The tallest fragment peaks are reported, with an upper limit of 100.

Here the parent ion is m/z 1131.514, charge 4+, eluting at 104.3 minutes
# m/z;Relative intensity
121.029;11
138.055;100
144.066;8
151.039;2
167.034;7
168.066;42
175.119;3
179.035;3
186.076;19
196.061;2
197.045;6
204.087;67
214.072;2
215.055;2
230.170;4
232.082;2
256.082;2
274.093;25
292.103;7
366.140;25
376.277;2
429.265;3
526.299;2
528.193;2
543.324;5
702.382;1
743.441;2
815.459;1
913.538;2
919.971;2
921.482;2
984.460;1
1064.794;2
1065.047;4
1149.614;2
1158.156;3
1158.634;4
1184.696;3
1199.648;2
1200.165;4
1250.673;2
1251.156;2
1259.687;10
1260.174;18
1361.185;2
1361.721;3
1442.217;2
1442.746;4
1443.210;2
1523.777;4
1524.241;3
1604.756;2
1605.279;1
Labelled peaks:
138.06 → ox HexNAc fragment
144.07 → ox HexNAc fragment
168.07 → ox HexNAc-2H2O
175.12 → y1
186.08 → ox HexNAc-H2O
204.09 → ox HexNAc
230.17 → cleaved tag
274.09 → ox NeuAc-H2O
292.10 → ox NeuAc
366.14 → ox HexHexNAc
429.27 → b3
526.30 → y5-NH3
528.19 → ox Hex2HexNAc
543.32 → y5
702.38 → b5
743.44 → y7
815.46 → b6
913.54 → y9
1184.70 → y12
1259.69 → Y1²⁺
1442.22 → Y3²⁺
Candidate sequences:
* (tmt)-AGALC(cam)LSNDTGLGLSLPASLR plus an N-glycan near 2206 Da; its composition is open, taking the precursor as the M+2 isotope peak (0.90)
Neutral mass: 4522.027 Da

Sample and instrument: The biological material was derived from Felis catus. The sample: material: serum. Proteolytic enzyme: trypsin. Analysis was carried out on Q Exactive.